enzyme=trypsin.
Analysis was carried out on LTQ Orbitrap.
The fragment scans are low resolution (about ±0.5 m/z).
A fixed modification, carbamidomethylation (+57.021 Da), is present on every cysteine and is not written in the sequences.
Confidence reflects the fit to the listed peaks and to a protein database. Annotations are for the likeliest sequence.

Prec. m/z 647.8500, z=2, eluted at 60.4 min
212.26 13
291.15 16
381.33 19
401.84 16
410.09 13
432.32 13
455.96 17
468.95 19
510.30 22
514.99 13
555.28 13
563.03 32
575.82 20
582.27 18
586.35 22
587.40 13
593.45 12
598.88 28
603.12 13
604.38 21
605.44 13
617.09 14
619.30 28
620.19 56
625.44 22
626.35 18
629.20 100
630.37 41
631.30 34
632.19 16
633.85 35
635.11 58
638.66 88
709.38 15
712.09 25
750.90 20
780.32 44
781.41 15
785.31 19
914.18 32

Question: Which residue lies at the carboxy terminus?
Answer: It is arginine (R).

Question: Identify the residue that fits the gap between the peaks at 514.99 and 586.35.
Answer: The step is 71.36; alanine (A) has residue mass 71.04 and matches it.

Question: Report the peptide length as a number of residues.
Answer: Residues: 12.

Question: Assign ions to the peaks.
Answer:
- y3, 381.33
- y4, 510.30
- y6, 709.38
- y7, 780.32
- y10++, 563.03
- y11++, 619.30
- b5, 514.99
- b6, 586.35
- b8, 785.31
- b9, 914.18
- p-H2O++, 638.66
- y7 isotope, 781.41

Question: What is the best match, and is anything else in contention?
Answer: GLCAIAQAESLR[+6.0201]
ID confidence: 99%

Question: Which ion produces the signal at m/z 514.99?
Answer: Peak at m/z 514.99, assigned b5: the first 5 residues (GLCAI), charge 1+.